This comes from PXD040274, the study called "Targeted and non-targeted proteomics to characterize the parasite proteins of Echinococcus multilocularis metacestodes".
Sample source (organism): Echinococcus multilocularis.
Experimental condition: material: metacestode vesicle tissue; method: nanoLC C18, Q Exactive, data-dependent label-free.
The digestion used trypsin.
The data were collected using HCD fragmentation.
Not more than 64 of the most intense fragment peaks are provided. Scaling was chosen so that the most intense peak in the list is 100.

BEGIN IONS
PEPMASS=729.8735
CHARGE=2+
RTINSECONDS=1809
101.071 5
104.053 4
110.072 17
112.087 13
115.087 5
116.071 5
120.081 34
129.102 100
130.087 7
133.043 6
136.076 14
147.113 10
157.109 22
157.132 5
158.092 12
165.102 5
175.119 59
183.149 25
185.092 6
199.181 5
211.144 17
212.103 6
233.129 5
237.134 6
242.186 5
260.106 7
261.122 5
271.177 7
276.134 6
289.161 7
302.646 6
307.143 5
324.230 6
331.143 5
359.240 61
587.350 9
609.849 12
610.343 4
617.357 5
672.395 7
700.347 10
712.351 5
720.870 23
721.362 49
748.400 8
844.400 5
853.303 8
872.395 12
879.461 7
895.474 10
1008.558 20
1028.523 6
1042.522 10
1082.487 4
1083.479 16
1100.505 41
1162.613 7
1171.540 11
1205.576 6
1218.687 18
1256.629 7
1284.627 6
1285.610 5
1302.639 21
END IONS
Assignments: 175.12 -> y1, 359.24 -> y3, 587.35 -> y5, 879.46 -> y7, 1042.52 -> y8, 1205.58 -> y9, 1302.64 -> y10, 872.40 -> b6, 1100.51 -> b8, 1171.54 -> b9, 1284.63 -> b10, 157.11 -> y1-H2O, 158.09 -> y1-NH3, 271.18 -> y2-NH3, 1285.61 -> y10-NH3, 237.13 -> b2-NH3, 1082.49 -> b8-H2O, 1083.48 -> b8-NH3, 844.40 -> a6, 1256.63 -> a10, 720.87 -> p-H2O^2, 721.36 -> p-NH3^2, 233.13 -> internal-PY-CO, 261.12 -> internal-PY, 112.09 -> Imm-R-NH3, 136.08 -> Imm-Y
Sequence: RPYYYEIDALR
Est. probability: 0.99
Lower-ranked matches: none in contention
Monoisotopic mass: 1457.7303 Da | Precursor mass error: +1.5 ppm | Backbone bonds with an ion: 8 of 10 | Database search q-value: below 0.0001 | Source protein: LUC7 (A0A068Y1K2) | Neutral mass: 1457.732 Da | Order not fixed by the main ion series: Y5-E6, I7-D8